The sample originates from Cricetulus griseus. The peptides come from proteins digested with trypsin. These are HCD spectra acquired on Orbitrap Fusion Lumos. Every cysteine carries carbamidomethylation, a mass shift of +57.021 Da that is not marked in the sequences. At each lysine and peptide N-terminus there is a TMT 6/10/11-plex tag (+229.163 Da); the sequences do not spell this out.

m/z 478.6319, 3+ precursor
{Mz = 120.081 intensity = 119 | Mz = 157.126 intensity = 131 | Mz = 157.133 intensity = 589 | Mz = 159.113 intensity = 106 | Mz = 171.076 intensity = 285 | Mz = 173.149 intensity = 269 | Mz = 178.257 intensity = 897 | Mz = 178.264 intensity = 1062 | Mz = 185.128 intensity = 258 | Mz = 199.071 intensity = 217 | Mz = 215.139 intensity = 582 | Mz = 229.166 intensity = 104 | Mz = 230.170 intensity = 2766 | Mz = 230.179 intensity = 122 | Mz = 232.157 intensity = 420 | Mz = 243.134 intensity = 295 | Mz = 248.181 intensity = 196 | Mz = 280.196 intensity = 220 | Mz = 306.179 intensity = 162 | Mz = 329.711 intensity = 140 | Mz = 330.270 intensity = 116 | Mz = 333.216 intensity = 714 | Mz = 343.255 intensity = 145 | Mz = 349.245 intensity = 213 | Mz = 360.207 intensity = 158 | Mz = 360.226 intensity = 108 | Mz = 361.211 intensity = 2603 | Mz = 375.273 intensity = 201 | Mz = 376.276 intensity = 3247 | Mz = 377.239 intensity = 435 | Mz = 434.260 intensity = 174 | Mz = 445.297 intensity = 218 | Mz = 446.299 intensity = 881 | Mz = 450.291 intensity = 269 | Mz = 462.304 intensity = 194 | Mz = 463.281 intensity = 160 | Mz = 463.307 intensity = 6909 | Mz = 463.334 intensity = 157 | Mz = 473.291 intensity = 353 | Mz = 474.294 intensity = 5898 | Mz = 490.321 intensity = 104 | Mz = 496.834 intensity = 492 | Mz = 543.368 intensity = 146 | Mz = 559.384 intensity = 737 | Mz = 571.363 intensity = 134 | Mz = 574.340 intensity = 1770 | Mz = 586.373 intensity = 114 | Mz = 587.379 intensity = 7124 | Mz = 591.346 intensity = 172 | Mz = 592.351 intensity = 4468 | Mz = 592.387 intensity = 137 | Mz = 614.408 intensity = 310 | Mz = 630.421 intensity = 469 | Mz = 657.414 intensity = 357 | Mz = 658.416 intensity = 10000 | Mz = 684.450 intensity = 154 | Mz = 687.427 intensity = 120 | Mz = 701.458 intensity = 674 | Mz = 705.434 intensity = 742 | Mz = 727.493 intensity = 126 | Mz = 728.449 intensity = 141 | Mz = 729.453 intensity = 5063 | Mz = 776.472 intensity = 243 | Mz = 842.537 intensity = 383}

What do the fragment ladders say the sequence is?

Precursor at m/z 478.6319 and 3+, hence neutral mass 1432.874 Da.

y ladder from the C-terminus, baseline water + proton = 19.018:
y1 376.276: +357.258 = K(+229.16)
y2 463.307: +87.031 = S
y3 592.351: +129.044 = E
y4 705.434: +113.083 = L/I
y5 776.472: +71.038 = A
Taking the last y ion from MH+ leaves 657.41 = a stretch of undetermined residues

b ions, from the N-terminus, starting at a proton (1.007):
b1 361.211: +360.204 = M with the terminal +229.16
b2 474.294: +113.083 = L/I
b3 587.379: +113.085 = L/I
b4 658.416: +71.037 = A
b5 729.453: +71.037 = A
b6 842.537: +113.084 = L/I
Subtract the last b ion from the whole peptide (MH+, less water): 573.33 = a stretch of undetermined residues

So the match is MLIAALESK, and its mass works out to 1432.873 Da. These steps cannot tell L from I.

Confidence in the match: almost certain
Labelled peaks:
mz,ion
376.276,y1
463.307,y2
232.157,y2^2+
592.351,y3
705.434,y4
776.472,y5
361.211,b1
474.294,b2
587.379,b3
658.416,b4
729.453,b5
842.537,b6
445.297,y2-18
574.340,y3-18
687.427,y4-18
333.216,a1
446.299,a2
559.384,a3
630.421,a4
701.458,a5
157.133,int. IA-28
185.128,int. IA
215.139,int. LE-28
243.134,int. LE
230.170,intact tag